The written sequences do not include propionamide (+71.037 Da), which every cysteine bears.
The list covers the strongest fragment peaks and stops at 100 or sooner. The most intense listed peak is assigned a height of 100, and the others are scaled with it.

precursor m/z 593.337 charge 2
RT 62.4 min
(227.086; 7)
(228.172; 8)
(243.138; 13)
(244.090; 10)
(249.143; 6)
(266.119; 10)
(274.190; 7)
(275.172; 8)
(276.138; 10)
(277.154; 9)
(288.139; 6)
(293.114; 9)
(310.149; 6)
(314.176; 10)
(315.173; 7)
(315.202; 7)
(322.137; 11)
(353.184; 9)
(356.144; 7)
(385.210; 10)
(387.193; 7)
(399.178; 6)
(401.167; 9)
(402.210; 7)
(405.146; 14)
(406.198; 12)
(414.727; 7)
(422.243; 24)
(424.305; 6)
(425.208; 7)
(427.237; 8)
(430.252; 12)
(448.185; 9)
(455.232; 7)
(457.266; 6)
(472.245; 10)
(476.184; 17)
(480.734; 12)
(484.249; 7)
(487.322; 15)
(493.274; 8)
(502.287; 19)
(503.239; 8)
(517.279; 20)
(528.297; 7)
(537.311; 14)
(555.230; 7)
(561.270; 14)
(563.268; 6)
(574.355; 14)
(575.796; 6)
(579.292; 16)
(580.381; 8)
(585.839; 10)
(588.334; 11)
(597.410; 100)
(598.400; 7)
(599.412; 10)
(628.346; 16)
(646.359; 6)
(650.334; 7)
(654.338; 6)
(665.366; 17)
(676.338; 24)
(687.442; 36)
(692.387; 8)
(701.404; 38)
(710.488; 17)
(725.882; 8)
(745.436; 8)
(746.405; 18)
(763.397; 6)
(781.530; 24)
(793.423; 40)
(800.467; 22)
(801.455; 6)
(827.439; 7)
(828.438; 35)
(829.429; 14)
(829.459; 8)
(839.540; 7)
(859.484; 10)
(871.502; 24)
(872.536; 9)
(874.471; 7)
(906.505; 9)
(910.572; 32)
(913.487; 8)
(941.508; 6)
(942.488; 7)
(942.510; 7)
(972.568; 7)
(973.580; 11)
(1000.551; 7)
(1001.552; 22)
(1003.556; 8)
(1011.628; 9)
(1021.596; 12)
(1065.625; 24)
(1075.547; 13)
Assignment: CTEALPLLVR
Chance of being right: 99%
Other possibilities: none
Monoisotopic mass: 1184.6587 Da
Share of listed intensity explained: 19%
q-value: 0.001
Protein match: Importin-5 (IPO5, O00410)
Residues: 944-953
Protein's organism: Homo sapiens
Peak labels: 274.190 is y2, 597.410 is y5, 710.488 is y6, 781.530 is y7, 910.572 is y8, 1011.628 is y9, 405.146 is b3, 476.184 is b4, 580.381 is y5-NH3, 448.185 is a4

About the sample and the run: Sample origin: Homo sapiens. Experimental condition: material: cerebral cortex; clinical group: Alzheimer disease; extract: sarkosyl-insoluble fraction. Proteins were subjected to digestion with trypsin. Recorded on timsTOF Pro.